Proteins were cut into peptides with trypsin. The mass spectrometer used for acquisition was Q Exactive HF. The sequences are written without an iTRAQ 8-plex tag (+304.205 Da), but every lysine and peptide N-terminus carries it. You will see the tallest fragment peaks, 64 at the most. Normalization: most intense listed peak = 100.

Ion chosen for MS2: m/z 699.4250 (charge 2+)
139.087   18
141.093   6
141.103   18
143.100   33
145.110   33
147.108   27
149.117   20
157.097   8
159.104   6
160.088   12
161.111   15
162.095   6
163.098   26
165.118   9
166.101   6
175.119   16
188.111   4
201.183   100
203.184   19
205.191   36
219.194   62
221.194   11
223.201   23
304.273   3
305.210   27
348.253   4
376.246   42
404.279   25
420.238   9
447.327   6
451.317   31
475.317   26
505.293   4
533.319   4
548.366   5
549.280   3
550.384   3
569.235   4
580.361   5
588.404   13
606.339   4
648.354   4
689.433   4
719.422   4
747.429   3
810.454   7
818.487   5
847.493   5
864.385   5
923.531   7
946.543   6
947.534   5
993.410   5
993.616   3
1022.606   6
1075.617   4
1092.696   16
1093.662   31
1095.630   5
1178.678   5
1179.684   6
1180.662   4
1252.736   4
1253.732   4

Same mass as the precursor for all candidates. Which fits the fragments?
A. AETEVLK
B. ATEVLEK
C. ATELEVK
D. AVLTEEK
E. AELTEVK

Answer: D
The b and y ion matches total 6 for A, 7 for B, 7 for C, 10 for D and 7 for E.

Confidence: 98%
Fragment matches:
305.210,cleaved tag
348.253,a1
376.246,b1
447.327,a2
451.317,y1
475.317,b2
580.361,y2
588.404,b3
810.454,y4
818.487,b5
923.531,y5
947.534,b6
1022.606,y6